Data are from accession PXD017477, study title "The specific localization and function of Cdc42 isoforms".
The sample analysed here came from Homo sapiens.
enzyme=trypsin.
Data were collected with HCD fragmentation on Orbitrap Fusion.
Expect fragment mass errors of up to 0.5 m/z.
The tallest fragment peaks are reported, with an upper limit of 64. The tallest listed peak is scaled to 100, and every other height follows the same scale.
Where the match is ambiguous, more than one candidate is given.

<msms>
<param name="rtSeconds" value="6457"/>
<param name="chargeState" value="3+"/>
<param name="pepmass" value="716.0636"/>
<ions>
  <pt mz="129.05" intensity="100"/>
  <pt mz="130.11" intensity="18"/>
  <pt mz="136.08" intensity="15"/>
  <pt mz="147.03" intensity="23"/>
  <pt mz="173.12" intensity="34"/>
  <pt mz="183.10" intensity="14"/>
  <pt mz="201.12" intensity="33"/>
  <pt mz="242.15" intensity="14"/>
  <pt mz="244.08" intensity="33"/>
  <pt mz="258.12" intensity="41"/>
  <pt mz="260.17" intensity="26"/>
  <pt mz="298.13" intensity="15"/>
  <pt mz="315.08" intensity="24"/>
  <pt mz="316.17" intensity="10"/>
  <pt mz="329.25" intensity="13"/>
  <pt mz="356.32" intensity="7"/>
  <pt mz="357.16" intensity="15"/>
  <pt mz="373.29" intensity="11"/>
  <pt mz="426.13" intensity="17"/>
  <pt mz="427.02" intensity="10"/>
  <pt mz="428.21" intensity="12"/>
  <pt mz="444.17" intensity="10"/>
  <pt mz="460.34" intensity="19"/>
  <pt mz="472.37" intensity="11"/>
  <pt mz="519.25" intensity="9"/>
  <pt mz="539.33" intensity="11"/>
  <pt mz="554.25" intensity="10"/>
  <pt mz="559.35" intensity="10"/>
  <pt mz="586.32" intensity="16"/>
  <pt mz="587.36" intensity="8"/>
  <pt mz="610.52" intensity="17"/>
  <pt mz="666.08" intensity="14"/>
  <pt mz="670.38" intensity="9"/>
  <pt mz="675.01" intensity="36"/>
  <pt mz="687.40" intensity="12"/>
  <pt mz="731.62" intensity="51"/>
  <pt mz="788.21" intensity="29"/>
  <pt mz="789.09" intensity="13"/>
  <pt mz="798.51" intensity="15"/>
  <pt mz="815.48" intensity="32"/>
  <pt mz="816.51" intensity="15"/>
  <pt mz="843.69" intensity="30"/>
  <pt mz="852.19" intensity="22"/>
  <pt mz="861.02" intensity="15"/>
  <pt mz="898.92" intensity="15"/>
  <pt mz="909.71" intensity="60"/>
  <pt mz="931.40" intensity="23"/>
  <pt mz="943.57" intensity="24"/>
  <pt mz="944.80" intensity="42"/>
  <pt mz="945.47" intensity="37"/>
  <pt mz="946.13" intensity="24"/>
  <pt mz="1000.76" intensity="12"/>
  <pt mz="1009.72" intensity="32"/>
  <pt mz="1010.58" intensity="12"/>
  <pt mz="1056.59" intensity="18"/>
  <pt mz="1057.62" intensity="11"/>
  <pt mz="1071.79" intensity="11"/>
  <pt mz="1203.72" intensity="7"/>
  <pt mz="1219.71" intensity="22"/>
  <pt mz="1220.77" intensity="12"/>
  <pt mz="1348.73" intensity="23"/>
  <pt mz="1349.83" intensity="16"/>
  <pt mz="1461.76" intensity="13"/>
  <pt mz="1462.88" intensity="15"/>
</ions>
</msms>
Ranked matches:
- GAEADQIIEYLKQQVSLLK | 0.99
Elemental formula: C96H160N24O31 | Calculated mass: 2145.1681 Da | Share of listed intensity explained: 67% | Bond coverage: 17 of 18 | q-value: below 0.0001 | Protein match: Aminoacyl tRNA synthase complex-interacting multifunctional protein 1 (AIMP1, Q12904) | Protein positions: 15-33 | Residues the ladder does not order: G1-A2
Marked peaks: 129.05 is b2 | 136.08 is imm Y | 147.03 is y1 | 242.15 is y2-18 | 258.12 is b3 | 260.17 is y2 | 329.25 is b4 | 356.32 is y3-17 | 373.29 is y3 | 426.13 is b5-18 | 444.17 is b5 | 460.34 is y4 | 472.37 is y8^2+ | 554.25 is b6-18 | 559.35 is y5 | 610.52 is y10^2+ | 666.08 is y11-18^2+ or b12^2+ | 670.38 is y6-17 | 675.01 is y11^2+ | 687.40 is y6 | 731.62 is y12^2+ | 788.21 is y13^2+ | 798.51 is b8 or y7-17 | 815.48 is y7 | 816.51 is y7 isotope | 852.19 is y14^2+ | 909.71 is y15^2+ | 943.57 is y8 | 944.80 is y16^2+ | 1000.76 is b18^2+ or y17-18^2+ | 1009.72 is y17^2+ | 1056.59 is y9 | 1057.62 is y9 isotope | 1203.72 is b11 | 1219.71 is y10 | 1220.77 is y10 isotope | 1348.73 is y11 | 1349.83 is y11 isotope | 1461.76 is y12 | 1462.88 is y12 isotope